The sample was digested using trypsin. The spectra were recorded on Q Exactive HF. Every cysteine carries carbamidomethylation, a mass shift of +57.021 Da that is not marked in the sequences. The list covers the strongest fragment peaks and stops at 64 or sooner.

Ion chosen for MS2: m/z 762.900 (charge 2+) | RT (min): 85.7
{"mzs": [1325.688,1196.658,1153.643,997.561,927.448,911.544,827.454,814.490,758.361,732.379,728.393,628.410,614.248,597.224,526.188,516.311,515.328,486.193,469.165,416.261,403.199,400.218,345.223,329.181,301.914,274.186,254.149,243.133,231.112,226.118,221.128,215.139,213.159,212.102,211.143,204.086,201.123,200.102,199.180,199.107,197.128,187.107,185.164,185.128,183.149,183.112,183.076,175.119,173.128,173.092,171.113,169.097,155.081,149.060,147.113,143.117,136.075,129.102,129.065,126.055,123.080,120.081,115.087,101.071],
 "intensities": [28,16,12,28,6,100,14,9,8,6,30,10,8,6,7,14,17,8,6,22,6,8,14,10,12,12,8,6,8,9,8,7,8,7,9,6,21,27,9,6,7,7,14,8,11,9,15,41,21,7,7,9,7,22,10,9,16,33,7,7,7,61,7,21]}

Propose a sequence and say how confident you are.
AQGDNQPWLVAGIR, 99%

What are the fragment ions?
Q immonium at 101.071, y1+ at 175.119, b2-NH3+ at 183.076, b2+ at 200.102, y3+ at 345.223, y4+ at 416.261, b5-NH3+ at 469.165, b5+ at 486.193, y5+ at 515.328, b6-NH3+ at 597.224, b6+ at 614.248, y6+ at 628.410, y7+ at 814.490, y8+ at 911.544, y10+ at 1153.643, y12+ at 1325.688